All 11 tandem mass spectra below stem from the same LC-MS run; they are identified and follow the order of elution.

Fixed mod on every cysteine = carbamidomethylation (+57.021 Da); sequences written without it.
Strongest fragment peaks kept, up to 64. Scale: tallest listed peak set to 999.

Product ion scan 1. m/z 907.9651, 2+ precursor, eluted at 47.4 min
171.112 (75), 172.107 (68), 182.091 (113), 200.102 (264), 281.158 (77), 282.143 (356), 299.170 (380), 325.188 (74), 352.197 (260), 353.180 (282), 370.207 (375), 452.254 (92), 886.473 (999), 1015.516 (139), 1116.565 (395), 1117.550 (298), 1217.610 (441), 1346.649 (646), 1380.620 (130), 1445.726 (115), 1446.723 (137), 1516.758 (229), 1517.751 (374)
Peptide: QAVAVETTEPATVNTAGR, high, 90%
PTMs: none | Precursor mass error: -0.7 ppm | Backbone bonds with an ion: 8 of 17 | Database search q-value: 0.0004
Interpreted peaks:
171.112 75 int(AV)
172.107 68 a2
182.091 113 b2-H2O
200.102 264 b2
281.158 77 b3-H2O
282.143 356 b3-NH3
299.170 380 b3
325.188 74 unassigned
352.197 260 b4-H2O
353.180 282 b4-NH3
370.207 375 b4
452.254 92 b5-NH3
886.473 999 y9
1015.516 139 y10
1116.565 395 y11
1117.550 298 unassigned
1217.610 441 y12
1346.649 646 y13
1380.620 130 unassigned
1445.726 115 y14
1446.723 137 y14 isotope
1516.758 229 y15
1517.751 374 y15 isotope

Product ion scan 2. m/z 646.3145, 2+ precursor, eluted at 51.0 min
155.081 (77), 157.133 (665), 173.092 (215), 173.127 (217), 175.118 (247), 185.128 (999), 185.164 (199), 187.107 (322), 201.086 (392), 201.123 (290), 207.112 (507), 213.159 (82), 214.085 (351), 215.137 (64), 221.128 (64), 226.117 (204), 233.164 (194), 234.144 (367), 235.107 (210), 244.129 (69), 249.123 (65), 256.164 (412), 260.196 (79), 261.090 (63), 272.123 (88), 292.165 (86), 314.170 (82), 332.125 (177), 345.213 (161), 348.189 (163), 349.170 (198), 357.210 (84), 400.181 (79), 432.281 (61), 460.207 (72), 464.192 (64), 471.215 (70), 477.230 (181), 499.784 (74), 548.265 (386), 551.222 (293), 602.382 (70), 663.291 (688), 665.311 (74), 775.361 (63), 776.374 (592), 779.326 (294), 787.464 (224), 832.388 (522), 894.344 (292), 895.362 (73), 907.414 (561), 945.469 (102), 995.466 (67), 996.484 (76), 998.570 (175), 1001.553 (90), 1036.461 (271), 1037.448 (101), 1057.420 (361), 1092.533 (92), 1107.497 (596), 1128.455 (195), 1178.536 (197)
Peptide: LAAEMIDAQDSK, very high, 99%
PTMs: none | Precursor mass error: +1.5 ppm | Backbone bonds with an ion: 10 of 11 | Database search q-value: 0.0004
Interpreted peaks:
155.081 77 unassigned
157.133 665 a2
173.092 215 int(AE-CO)
173.127 217 unassigned
175.118 247 unassigned
185.128 999 b2
185.164 199 unassigned
187.107 322 unassigned
201.086 392 int(AE)
201.123 290 unassigned
207.112 507 unassigned
213.159 82 unassigned
214.085 351 unassigned
215.137 64 unassigned
221.128 64 unassigned
226.117 204 unassigned
233.164 194 unassigned
234.144 367 y2
235.107 210 unassigned
244.129 69 unassigned
249.123 65 unassigned
256.164 412 b3
260.196 79 unassigned
261.090 63 int(EM)
272.123 88 int(AAE)
292.165 86 unassigned
314.170 82 unassigned
332.125 177 int(AEM)
345.213 161 unassigned
348.189 163 unassigned
349.170 198 y3
357.210 84 unassigned
400.181 79 unassigned
432.281 61 unassigned
460.207 72 y4-NH3
464.192 64 unassigned
471.215 70 unassigned
477.230 181 y4
499.784 74 unassigned
548.265 386 y5
551.222 293 unassigned
602.382 70 unassigned
663.291 688 y6
665.311 74 unassigned
775.361 63 unassigned
776.374 592 y7
779.326 294 unassigned
787.464 224 unassigned
832.388 522 unassigned
894.344 292 unassigned
895.362 73 unassigned
907.414 561 y8
945.469 102 unassigned
995.466 67 unassigned
996.484 76 unassigned
998.570 175 unassigned
1001.553 90 unassigned
1036.461 271 y9
1037.448 101 unassigned
1057.420 361 unassigned
1092.533 92 unassigned
1107.497 596 y10
1128.455 195 unassigned
1178.536 197 y11

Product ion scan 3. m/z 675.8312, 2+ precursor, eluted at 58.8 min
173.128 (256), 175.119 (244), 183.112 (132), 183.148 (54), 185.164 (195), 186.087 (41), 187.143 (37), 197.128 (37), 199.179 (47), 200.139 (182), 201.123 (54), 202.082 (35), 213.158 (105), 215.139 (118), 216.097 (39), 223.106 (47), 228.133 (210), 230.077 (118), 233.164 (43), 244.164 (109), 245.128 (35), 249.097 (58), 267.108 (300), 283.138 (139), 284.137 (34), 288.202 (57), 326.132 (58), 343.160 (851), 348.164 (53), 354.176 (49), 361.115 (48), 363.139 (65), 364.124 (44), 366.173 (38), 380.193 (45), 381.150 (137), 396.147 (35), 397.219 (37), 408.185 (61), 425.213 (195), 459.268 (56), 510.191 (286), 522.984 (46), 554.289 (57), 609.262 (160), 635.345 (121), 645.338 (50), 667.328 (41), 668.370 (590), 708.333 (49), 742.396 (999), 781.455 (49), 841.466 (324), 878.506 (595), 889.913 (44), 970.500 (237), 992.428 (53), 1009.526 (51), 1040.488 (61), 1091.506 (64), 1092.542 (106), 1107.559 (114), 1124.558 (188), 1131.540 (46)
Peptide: NEHEVPWGINR, very high, 99%
PTMs: none | Precursor mass error: +0.1 ppm | Backbone bonds with an ion: 7 of 10 | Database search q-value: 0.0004
Interpreted peaks:
173.128 256 unassigned
175.119 244 y1
183.112 132 unassigned
183.148 54 unassigned
185.164 195 unassigned
186.087 41 unassigned
187.143 37 unassigned
197.128 37 unassigned
199.179 47 unassigned
200.139 182 unassigned
201.123 54 unassigned
202.082 35 unassigned
213.158 105 unassigned
215.139 118 unassigned
216.097 39 a2
223.106 47 unassigned
228.133 210 unassigned
230.077 118 unassigned
233.164 43 unassigned
244.164 109 unassigned
245.128 35 unassigned
249.097 58 unassigned
267.108 300 unassigned
283.138 139 unassigned
284.137 34 unassigned
288.202 57 unassigned
326.132 58 unassigned
343.160 851 unassigned
348.164 53 int(HEV-H2O)
354.176 49 unassigned
361.115 48 unassigned
363.139 65 b3-H2O
364.124 44 b3-NH3
366.173 38 int(HEV)
380.193 45 unassigned
381.150 137 b3
396.147 35 int(EHE)
397.219 37 unassigned
408.185 61 unassigned
425.213 195 unassigned
459.268 56 y4
510.191 286 b4
522.984 46 unassigned
554.289 57 y9^2+
609.262 160 b5
635.345 121 unassigned
645.338 50 y5
667.328 41 precursor-NH3^2+
668.370 590 unassigned
708.333 49 unassigned
742.396 999 y6
781.455 49 unassigned
841.466 324 y7
878.506 595 unassigned
889.913 44 unassigned
970.500 237 y8
992.428 53 unassigned
1009.526 51 unassigned
1040.488 61 unassigned
1091.506 64 unassigned
1092.542 106 unassigned
1107.559 114 y9
1124.558 188 unassigned
1131.540 46 unassigned

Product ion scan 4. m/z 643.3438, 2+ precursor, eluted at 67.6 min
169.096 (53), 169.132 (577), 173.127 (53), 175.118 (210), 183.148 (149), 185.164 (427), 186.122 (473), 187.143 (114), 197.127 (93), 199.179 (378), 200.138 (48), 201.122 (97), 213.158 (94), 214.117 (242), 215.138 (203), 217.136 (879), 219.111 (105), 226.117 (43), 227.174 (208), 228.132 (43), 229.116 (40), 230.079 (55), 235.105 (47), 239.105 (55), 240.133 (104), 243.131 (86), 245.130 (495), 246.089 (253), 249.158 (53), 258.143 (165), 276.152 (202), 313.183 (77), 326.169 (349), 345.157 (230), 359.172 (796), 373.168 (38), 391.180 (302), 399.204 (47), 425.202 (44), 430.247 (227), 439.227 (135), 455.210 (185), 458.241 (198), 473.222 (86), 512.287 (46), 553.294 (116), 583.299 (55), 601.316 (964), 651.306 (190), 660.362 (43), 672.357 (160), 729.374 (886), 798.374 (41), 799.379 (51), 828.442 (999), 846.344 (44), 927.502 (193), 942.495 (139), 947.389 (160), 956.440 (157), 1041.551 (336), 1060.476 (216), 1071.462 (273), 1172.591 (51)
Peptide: IMNVVGAPIDEK, very high, 99%
PTMs: none | Precursor mass error: -1.3 ppm | Backbone bonds with an ion: 9 of 11 | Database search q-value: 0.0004
Interpreted peaks:
169.096 53 int(AP)
169.132 577 unassigned
173.127 53 unassigned
175.118 210 unassigned
183.148 149 unassigned
185.164 427 unassigned
186.122 473 int(NV-CO)
187.143 114 unassigned
197.127 93 unassigned
199.179 378 unassigned
200.138 48 unassigned
201.122 97 int(ID-CO)
213.158 94 unassigned
214.117 242 int(NV)
215.138 203 unassigned
217.136 879 a2
219.111 105 unassigned
226.117 43 int(GAP)
227.174 208 unassigned
228.132 43 int(VGA)
229.116 40 int(ID)
230.079 55 unassigned
235.105 47 unassigned
239.105 55 unassigned
240.133 104 unassigned
243.131 86 unassigned
245.130 495 b2
246.089 253 int(MN)
249.158 53 unassigned
258.143 165 y2-H2O
276.152 202 y2
313.183 77 int(NVV)
326.169 349 int(PID)
345.157 230 int(MNV)
359.172 796 b3
373.168 38 y3-H2O
391.180 302 y3
399.204 47 unassigned
425.202 44 unassigned
430.247 227 a4
439.227 135 unassigned
455.210 185 int(PIDE)
458.241 198 b4
473.222 86 unassigned
512.287 46 unassigned
553.294 116 unassigned
583.299 55 unassigned
601.316 964 y5
651.306 190 unassigned
660.362 43 unassigned
672.357 160 y6
729.374 886 y7
798.374 41 unassigned
799.379 51 unassigned
828.442 999 y8
846.344 44 unassigned
927.502 193 y9
942.495 139 unassigned
947.389 160 unassigned
956.440 157 unassigned
1041.551 336 y10
1060.476 216 unassigned
1071.462 273 unassigned
1172.591 51 y11

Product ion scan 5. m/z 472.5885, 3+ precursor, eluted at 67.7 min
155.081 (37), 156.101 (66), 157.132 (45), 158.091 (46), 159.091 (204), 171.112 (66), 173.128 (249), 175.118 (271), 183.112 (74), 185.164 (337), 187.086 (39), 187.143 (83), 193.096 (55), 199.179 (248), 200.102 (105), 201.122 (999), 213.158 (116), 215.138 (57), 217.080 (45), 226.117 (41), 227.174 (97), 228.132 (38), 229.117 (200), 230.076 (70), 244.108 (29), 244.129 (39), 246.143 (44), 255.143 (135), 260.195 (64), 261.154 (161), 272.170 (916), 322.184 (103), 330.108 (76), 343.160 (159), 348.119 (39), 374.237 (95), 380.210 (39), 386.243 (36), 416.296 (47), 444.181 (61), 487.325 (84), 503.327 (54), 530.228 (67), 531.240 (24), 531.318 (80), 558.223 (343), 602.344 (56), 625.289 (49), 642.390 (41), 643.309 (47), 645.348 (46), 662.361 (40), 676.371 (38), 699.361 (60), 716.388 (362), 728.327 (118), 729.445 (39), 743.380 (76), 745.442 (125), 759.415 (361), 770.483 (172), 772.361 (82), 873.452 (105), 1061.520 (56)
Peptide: LVAAGMNPMDLKR, very high, 99%
PTMs: none | Precursor mass error: +0.8 ppm | Backbone bonds with an ion: 8 of 12 | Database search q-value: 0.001
Interpreted peaks:
155.081 37 unassigned
156.101 66 unassigned
157.132 45 unassigned
158.091 46 y1-NH3
159.091 204 unassigned
171.112 66 unassigned
173.128 249 unassigned
175.118 271 y1
183.112 74 unassigned
185.164 337 a2
187.086 39 unassigned
187.143 83 unassigned
193.096 55 unassigned
199.179 248 unassigned
200.102 105 unassigned
201.122 999 unassigned
213.158 116 b2
215.138 57 unassigned
217.080 45 unassigned
226.117 41 unassigned
227.174 97 unassigned
228.132 38 unassigned
229.117 200 unassigned
230.076 70 unassigned
244.108 29 unassigned
244.129 39 unassigned
246.143 44 unassigned
255.143 135 unassigned
260.195 64 unassigned
261.154 161 unassigned
272.170 916 unassigned
322.184 103 unassigned
330.108 76 unassigned
343.160 159 unassigned
348.119 39 unassigned
374.237 95 unassigned
380.210 39 y6^2+
386.243 36 unassigned
416.296 47 y3
444.181 61 unassigned
487.325 84 unassigned
503.327 54 unassigned
530.228 67 unassigned
531.240 24 unassigned
531.318 80 y4
558.223 343 unassigned
602.344 56 unassigned
625.289 49 unassigned
642.390 41 unassigned
643.309 47 unassigned
645.348 46 unassigned
662.361 40 y5
676.371 38 unassigned
699.361 60 unassigned
716.388 362 unassigned
728.327 118 unassigned
729.445 39 unassigned
743.380 76 unassigned
745.442 125 unassigned
759.415 361 y6
770.483 172 unassigned
772.361 82 unassigned
873.452 105 y7
1061.520 56 y9

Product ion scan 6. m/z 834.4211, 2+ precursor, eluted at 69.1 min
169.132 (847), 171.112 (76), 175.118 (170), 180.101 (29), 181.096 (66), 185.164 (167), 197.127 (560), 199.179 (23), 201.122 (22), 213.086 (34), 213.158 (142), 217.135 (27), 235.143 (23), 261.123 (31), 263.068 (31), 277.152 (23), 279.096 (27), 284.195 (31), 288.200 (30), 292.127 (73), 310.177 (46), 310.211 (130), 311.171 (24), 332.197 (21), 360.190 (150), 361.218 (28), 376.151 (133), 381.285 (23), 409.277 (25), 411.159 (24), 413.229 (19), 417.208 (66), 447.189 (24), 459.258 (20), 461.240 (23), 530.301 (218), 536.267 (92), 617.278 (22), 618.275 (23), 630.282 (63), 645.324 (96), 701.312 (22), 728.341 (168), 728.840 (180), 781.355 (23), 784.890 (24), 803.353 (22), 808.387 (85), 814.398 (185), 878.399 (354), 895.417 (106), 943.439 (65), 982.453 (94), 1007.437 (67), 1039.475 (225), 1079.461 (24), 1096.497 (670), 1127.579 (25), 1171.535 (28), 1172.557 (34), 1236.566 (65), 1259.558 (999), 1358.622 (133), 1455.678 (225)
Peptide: VLPVYGGSSYDNQIR, very high, 99%
PTMs: none | Precursor mass error: -2.3 ppm | Backbone bonds with an ion: 13 of 14 | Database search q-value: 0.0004
Interpreted peaks:
169.132 847 int(PV-CO)
171.112 76 unassigned
175.118 170 y1
180.101 29 unassigned
181.096 66 unassigned
185.164 167 a2
197.127 560 int(PV)
199.179 23 unassigned
201.122 22 unassigned
213.086 34 unassigned
213.158 142 b2
217.135 27 unassigned
235.143 23 unassigned
261.123 31 unassigned
263.068 31 unassigned
277.152 23 unassigned
279.096 27 int(YD)
284.195 31 unassigned
288.200 30 y2
292.127 73 unassigned
310.177 46 unassigned
310.211 130 b3
311.171 24 unassigned
332.197 21 unassigned
360.190 150 int(PVY)
361.218 28 unassigned
376.151 133 unassigned
381.285 23 a4
409.277 25 b4
411.159 24 unassigned
413.229 19 unassigned
417.208 66 int(PVYG)
447.189 24 unassigned
459.258 20 unassigned
461.240 23 unassigned
530.301 218 y4
536.267 92 unassigned
617.278 22 unassigned
618.275 23 unassigned
630.282 63 y11^2+
645.324 96 y5
701.312 22 unassigned
728.341 168 y13^2+
728.840 180 y13^2+ isotope
781.355 23 unassigned
784.890 24 y14^2+
803.353 22 unassigned
808.387 85 y6
814.398 185 unassigned
878.399 354 y7-NH3
895.417 106 y7
943.439 65 unassigned
982.453 94 y8
1007.437 67 unassigned
1039.475 225 y9
1079.461 24 y10-NH3
1096.497 670 y10
1127.579 25 unassigned
1171.535 28 unassigned
1172.557 34 unassigned
1236.566 65 unassigned
1259.558 999 y11
1358.622 133 y12
1455.678 225 y13

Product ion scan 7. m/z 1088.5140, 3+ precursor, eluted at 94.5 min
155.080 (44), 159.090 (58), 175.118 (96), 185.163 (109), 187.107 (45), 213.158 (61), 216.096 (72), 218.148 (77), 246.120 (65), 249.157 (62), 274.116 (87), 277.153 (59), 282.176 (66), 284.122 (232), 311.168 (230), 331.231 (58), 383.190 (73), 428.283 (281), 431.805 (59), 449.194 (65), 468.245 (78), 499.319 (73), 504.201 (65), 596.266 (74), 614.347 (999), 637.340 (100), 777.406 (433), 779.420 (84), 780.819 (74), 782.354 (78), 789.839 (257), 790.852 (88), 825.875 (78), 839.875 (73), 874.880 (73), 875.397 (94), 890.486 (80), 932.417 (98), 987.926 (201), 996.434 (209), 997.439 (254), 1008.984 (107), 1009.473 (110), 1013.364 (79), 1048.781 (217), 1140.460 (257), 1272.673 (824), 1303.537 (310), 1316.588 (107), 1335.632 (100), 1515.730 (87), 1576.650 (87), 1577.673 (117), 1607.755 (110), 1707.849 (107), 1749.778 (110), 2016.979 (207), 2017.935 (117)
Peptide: AGSSNSADFKDHVFDVANEPGEVIYPGELAK, high, 90%
PTMs: none | Precursor mass error: -6.6 ppm | Backbone bonds with an ion: 10 of 30 | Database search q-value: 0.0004
Interpreted peaks:
155.080 44 int(PG)
159.090 58 unassigned
175.118 96 unassigned
185.163 109 int(VI-CO)
187.107 45 unassigned
213.158 61 int(VI)
216.096 72 b3
218.148 77 y2
246.120 65 unassigned
249.157 62 int(IY-CO)
274.116 87 unassigned
277.153 59 int(IY)
282.176 66 unassigned
284.122 232 int(EPG)
311.168 230 unassigned
331.231 58 y3
383.190 73 int(PGEV)
428.283 281 unassigned
431.805 59 unassigned
449.194 65 unassigned
468.245 78 int(PGELA)
499.319 73 unassigned
504.201 65 b6
596.266 74 unassigned
614.347 999 y6
637.340 100 unassigned
777.406 433 y7
779.420 84 unassigned
780.819 74 unassigned
782.354 78 unassigned
789.839 257 b15^2+
790.852 88 unassigned
825.875 78 unassigned
839.875 73 unassigned
874.880 73 unassigned
875.397 94 unassigned
890.486 80 y8
932.417 98 unassigned
987.926 201 b19-NH3^2+
996.434 209 b19^2+
997.439 254 unassigned
1008.984 107 unassigned
1009.473 110 unassigned
1013.364 79 unassigned
1048.781 217 unassigned
1140.460 257 unassigned
1272.673 824 y12
1303.537 310 unassigned
1316.588 107 b13
1335.632 100 unassigned
1515.730 87 unassigned
1576.650 87 unassigned
1577.673 117 unassigned
1607.755 110 unassigned
1707.849 107 unassigned
1749.778 110 unassigned
2016.979 207 unassigned
2017.935 117 unassigned

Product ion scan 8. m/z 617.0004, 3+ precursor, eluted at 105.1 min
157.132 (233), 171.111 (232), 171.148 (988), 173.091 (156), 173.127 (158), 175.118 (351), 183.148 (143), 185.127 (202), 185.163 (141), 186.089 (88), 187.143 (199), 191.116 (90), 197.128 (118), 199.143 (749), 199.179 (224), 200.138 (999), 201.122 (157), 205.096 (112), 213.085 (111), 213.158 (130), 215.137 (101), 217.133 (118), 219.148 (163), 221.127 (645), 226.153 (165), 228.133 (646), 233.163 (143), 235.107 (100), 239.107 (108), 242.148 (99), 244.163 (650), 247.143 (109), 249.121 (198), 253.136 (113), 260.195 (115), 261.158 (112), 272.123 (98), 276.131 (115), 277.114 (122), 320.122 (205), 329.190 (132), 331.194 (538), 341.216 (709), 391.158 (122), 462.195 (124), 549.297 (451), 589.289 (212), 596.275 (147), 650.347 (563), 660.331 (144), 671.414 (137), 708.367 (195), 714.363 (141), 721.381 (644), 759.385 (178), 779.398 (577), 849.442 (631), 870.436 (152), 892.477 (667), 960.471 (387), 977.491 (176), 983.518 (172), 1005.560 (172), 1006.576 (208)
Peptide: VVVDGFAALQQATFASPK, high, 90%
PTMs: none | Precursor mass error: +0.7 ppm | Backbone bonds with an ion: 8 of 17 | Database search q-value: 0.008
Interpreted peaks:
157.132 233 unassigned
171.111 232 unassigned
171.148 988 a2
173.091 156 unassigned
173.127 158 unassigned
175.118 351 unassigned
183.148 143 unassigned
185.127 202 unassigned
185.163 141 unassigned
186.089 88 unassigned
187.143 199 unassigned
191.116 90 unassigned
197.128 118 unassigned
199.143 749 b2
199.179 224 unassigned
200.138 999 unassigned
201.122 157 unassigned
205.096 112 unassigned
213.085 111 unassigned
213.158 130 unassigned
215.137 101 unassigned
217.133 118 unassigned
219.148 163 unassigned
221.127 645 unassigned
226.153 165 y2-H2O
228.133 646 unassigned
233.163 143 unassigned
235.107 100 unassigned
239.107 108 unassigned
242.148 99 unassigned
244.163 650 y2
247.143 109 unassigned
249.121 198 unassigned
253.136 113 unassigned
260.195 115 unassigned
261.158 112 unassigned
272.123 98 int(VDG)
276.131 115 int(GFA)
277.114 122 unassigned
320.122 205 int(DGF)
329.190 132 unassigned
331.194 538 y3
341.216 709 unassigned
391.158 122 int(DGFA)
462.195 124 unassigned
549.297 451 y5
589.289 212 unassigned
596.275 147 unassigned
650.347 563 y6
660.331 144 unassigned
671.414 137 unassigned
708.367 195 unassigned
714.363 141 unassigned
721.381 644 y7
759.385 178 unassigned
779.398 577 unassigned
849.442 631 y8
870.436 152 unassigned
892.477 667 unassigned
960.471 387 y9-NH3
977.491 176 y9
983.518 172 b10-NH3
1005.560 172 unassigned
1006.576 208 unassigned

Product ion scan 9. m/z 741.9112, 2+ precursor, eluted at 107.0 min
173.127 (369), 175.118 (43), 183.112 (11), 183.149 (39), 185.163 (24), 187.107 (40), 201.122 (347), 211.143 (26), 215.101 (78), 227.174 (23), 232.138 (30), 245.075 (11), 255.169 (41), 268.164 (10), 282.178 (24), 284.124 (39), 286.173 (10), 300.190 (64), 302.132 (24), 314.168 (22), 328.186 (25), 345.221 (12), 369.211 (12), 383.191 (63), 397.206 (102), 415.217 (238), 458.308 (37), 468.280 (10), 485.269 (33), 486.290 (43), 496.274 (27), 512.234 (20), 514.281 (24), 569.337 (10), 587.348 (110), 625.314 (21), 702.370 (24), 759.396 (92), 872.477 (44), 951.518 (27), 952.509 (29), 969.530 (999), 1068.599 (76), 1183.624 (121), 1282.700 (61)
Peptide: SIVDVPIGDELLGR, very high, 99%
PTMs: none | Precursor mass error: -0.7 ppm | Backbone bonds with an ion: 12 of 13 | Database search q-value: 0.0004
Interpreted peaks:
173.127 369 a2
175.118 43 y1
183.112 11 b2-H2O
183.149 39 int(PI-CO)
185.163 24 unassigned
187.107 40 int(VD-CO)
201.122 347 b2
211.143 26 int(PI)
215.101 78 int(VD)
227.174 23 int(LL)
232.138 30 y2
245.075 11 int(DE)
255.169 41 unassigned
268.164 10 int(PIG)
282.178 24 b3-H2O
284.124 39 unassigned
286.173 10 unassigned
300.190 64 b3
302.132 24 unassigned
314.168 22 int(VDV)
328.186 25 int(IVD)
345.221 12 y3
369.211 12 unassigned
383.191 63 int(PIGD)
397.206 102 b4-H2O
415.217 238 b4
458.308 37 y4
468.280 10 unassigned
485.269 33 y9^2+
486.290 43 a5
496.274 27 b5-H2O
512.234 20 int(PIGDE)
514.281 24 b5
569.337 10 y5-H2O
587.348 110 y5
625.314 21 int(PIGDEL)
702.370 24 y6
759.396 92 y7
872.477 44 y8
951.518 27 y9-H2O
952.509 29 y9-NH3
969.530 999 y9
1068.599 76 y10
1183.624 121 y11
1282.700 61 y12

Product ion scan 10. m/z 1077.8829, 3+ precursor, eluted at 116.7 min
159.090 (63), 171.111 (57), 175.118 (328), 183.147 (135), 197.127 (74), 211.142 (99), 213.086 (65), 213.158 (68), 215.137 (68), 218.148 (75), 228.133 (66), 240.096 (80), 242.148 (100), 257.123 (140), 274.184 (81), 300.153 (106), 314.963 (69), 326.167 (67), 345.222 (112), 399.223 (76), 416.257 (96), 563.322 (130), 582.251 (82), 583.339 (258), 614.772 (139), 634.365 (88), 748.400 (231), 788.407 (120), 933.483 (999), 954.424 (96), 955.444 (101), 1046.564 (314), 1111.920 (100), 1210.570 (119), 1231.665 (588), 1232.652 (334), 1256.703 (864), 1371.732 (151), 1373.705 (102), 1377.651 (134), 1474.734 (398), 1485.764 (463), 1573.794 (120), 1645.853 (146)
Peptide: APSVFM[+15.9949]QNGGATSLQQLNDPLINANAFAAVR, high, 90%
PTMs: oxidation on M6 | Precursor mass error: +3.9 ppm | Backbone bonds with an ion: 13 of 30 | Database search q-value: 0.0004
Interpreted peaks:
159.090 63 unassigned
171.111 57 int(AV)
175.118 328 y1
183.147 135 int(PL-CO)
197.127 74 unassigned
211.142 99 int(PL)
213.086 65 int(DP)
213.158 68 unassigned
215.137 68 unassigned
218.148 75 unassigned
228.133 66 a3
240.096 80 unassigned
242.148 100 int(LQ)
257.123 140 int(QQ)
274.184 81 y2
300.153 106 unassigned
314.963 69 unassigned
326.167 67 int(DPL)
345.222 112 y3
399.223 76 unassigned
416.257 96 y4
563.322 130 y5
582.251 82 unassigned
583.339 258 unassigned
614.772 139 unassigned
634.365 88 y6
748.400 231 y7
788.407 120 unassigned
933.483 999 y9
954.424 96 unassigned
955.444 101 unassigned
1046.564 314 y10
1111.920 100 unassigned
1210.570 119 unassigned
1231.665 588 unassigned
1232.652 334 unassigned
1256.703 864 y12
1371.732 151 y13
1373.705 102 unassigned
1377.651 134 b14
1474.734 398 unassigned
1485.764 463 y14
1573.794 120 unassigned
1645.853 146 unassigned

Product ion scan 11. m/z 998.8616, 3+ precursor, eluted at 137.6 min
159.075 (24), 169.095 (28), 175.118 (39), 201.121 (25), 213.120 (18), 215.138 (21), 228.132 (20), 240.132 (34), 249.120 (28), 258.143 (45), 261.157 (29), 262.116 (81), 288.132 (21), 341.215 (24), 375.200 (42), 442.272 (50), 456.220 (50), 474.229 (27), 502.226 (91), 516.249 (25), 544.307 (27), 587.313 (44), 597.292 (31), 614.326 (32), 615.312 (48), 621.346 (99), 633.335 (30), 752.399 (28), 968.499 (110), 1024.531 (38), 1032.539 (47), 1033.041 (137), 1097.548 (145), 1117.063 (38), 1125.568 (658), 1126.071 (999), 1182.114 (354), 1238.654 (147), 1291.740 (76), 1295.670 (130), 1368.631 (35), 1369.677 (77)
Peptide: VGTFNLIGEQGYLVFDEATQTIRPLGR, high, 90%
PTMs: none | Precursor mass error: +0.6 ppm | Backbone bonds with an ion: 11 of 26 | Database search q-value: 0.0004
Interpreted peaks:
159.075 24 int(GT)
169.095 28 unassigned
175.118 39 y1
201.121 25 unassigned
213.120 18 unassigned
215.138 21 int(TI)
228.132 20 int(NL)
240.132 34 b3-H2O
249.120 28 int(TF)
258.143 45 b3
261.157 29 unassigned
262.116 81 int(FN)
288.132 21 unassigned
341.215 24 int(NLI)
375.200 42 int(FNL)
442.272 50 y4
456.220 50 unassigned
474.229 27 unassigned
502.226 91 b5-NH3
516.249 25 unassigned
544.307 27 unassigned
587.313 44 unassigned
597.292 31 unassigned
614.326 32 b6-H2O
615.312 48 b6-NH3
621.346 99 y11^2+
633.335 30 unassigned
752.399 28 y13^2+
968.499 110 y17^2+
1024.531 38 unassigned
1032.539 47 y18^2+
1033.041 137 unassigned
1097.548 145 unassigned
1117.063 38 y20-NH3^2+
1125.568 658 y20^2+
1126.071 999 y20^2+ isotope
1182.114 354 y21^2+
1238.654 147 y22^2+
1291.740 76 unassigned
1295.670 130 y23^2+
1368.631 35 unassigned
1369.677 77 unassigned

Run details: Digestion protease: trypsin. Analysis was carried out on Q Exactive.